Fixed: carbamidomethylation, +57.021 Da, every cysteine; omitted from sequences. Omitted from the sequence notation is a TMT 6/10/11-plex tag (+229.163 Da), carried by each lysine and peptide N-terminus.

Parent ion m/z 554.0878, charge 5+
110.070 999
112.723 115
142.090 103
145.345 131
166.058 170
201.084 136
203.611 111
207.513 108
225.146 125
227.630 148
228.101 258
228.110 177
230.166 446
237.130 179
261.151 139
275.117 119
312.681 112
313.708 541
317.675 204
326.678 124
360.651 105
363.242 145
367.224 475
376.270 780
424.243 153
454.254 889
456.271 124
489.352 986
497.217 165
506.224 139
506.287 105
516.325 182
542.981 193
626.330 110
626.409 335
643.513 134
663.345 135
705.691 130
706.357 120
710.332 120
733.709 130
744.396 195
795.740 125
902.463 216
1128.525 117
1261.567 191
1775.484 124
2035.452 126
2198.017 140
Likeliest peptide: HSPTEDDESAKAEADVHLK
ID confidence: firm, 99%
Other possibilities: none in contention
Explained intensity: 65%; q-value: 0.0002; From protein: Microtubule-associated protein 1B (Map1b, P14873); Location: 966-984; Residues whose order the peaks leave open: P3-T4, E5-D7, S9-E13, A14-D15
Annotation: 110.070 -> imm H | 201.084 -> int AE | 227.630 -> b(2) 2+ | 230.166 -> tag ion | 237.130 -> int VH | 313.708 -> y(3) 2+ | 317.675 -> b(4)-H2O 2+ | 326.678 -> b(4) 2+ | 363.242 -> y(4) 2+ | 367.224 -> b(1) | 376.270 -> y(1) | 454.254 -> b(2) | 456.271 -> y(6) 2+ | 489.352 -> y(2) | 497.217 -> b(7)-H2O 2+ | 506.224 -> b(7) 2+ | 516.325 -> int SAK | 542.981 -> y(11) 3+ | 626.409 -> y(3) | 705.691 -> y(15) 3+

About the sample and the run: This sample is of Mus musculus origin. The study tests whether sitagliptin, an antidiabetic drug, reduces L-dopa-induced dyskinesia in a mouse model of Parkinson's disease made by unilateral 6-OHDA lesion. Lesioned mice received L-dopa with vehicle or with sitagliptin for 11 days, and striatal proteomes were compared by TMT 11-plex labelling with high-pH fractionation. Recorded for this sample: run type: fraction series; material: striatum; mixed conditions: vehicle + L-dopa and sitagliptin + L-dopa; fraction: fraction 11. Digestion was done with trypsin. Spectra were recorded on Orbitrap Exploris 240 using HCD fragmentation.